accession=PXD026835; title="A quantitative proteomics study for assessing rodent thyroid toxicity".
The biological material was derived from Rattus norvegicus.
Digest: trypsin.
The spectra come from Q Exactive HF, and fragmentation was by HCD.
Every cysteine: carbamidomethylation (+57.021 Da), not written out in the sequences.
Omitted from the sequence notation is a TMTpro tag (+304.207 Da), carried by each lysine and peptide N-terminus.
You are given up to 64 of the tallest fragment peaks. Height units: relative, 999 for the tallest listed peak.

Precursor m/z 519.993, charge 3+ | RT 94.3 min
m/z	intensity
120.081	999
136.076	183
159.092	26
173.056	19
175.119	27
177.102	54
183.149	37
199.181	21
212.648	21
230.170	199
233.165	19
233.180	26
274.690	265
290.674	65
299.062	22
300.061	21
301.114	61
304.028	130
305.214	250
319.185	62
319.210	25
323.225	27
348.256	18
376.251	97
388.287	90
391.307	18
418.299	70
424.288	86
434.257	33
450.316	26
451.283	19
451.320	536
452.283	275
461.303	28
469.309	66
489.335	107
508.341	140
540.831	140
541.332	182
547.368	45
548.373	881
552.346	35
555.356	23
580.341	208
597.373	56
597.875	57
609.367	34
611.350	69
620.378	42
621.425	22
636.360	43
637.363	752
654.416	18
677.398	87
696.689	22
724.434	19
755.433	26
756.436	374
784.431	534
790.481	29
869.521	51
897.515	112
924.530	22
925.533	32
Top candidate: FQGFLIPK (99%)
Elemental formula: C64[13C]14H122N12[15N]4O16
Order taken from the database: none
Fragment ions:
- imm(F), 120.081
- y_2++, 274.690
- tag ion, 305.214
- a_1+, 424.288
- y_1+, 451.320
- b_1+, 452.283
- y_5++, 461.303
- y_2+, 548.373
- a_2+, 552.346
- b_2+, 580.341
- a_3+, 609.367
- b_3+, 637.363
- a_4+, 756.436
- b_4+, 784.431
- a_5+, 869.521
- b_5+, 897.515